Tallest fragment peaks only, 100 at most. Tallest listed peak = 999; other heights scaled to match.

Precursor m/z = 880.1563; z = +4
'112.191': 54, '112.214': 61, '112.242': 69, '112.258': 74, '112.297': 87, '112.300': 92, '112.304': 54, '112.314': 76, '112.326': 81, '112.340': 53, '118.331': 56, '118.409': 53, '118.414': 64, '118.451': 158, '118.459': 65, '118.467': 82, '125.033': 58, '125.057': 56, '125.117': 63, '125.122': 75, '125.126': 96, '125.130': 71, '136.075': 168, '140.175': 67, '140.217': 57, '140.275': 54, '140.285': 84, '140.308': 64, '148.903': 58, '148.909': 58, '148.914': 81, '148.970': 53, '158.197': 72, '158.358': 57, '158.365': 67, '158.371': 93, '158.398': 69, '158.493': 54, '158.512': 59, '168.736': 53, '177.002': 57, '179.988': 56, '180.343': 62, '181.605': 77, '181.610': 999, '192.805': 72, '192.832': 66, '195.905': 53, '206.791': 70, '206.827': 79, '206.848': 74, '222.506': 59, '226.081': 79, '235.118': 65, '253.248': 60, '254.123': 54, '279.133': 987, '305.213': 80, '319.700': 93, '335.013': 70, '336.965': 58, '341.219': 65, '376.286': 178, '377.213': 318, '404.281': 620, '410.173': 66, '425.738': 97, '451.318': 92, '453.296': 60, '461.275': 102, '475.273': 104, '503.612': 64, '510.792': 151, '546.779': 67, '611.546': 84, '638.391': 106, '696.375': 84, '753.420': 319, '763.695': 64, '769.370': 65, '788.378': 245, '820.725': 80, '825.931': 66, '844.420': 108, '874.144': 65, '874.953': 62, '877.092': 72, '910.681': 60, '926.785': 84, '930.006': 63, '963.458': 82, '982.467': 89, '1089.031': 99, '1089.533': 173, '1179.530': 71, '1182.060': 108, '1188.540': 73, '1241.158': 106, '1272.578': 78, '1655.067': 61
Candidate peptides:
* (+304.21)-VPHDPVALEEHFRDDDEGPVSNQGYMPY, near certain, 99%
Molecular formula: C149[13C]7H226N38[15N]2O51S
Monoisotopic mass: 3516.6217 Da
Share of listed intensity explained: 40%
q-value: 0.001
Protein match: Switch-associated protein 70 (SWAP70, Q9UH65)
Organism: Homo sapiens
Termini: one end was not made by the enzyme
Residues whose order the peaks leave open: P2-H3, L8-E10, H11-D16, V20-Q23, P27-Y28
Annotation: Y immonium (136.075); y2 (279.133); cleaved tag (305.213); b3++ (319.700); a1 (376.286); b4++ (377.213); b1 (404.281); y3 (410.173); b5++ (425.738); b6++ (475.273); b7++ (510.792); b3 (638.391); b10++ (696.375); b4 (753.420); b17+++ (769.370); b18+++ (788.378); b19+++ (820.725); b23+++ (963.458); b24+++ (982.467); b16++ (1089.031); b16++ M+1 (1089.533); b18++ (1182.060)

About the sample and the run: The specimen is from Homo sapiens. The sample: material: Merkel cell carcinoma cells. Proteolysis: trypsin. Instrument used: Orbitrap Eclipse. Fragmentation used: HCD.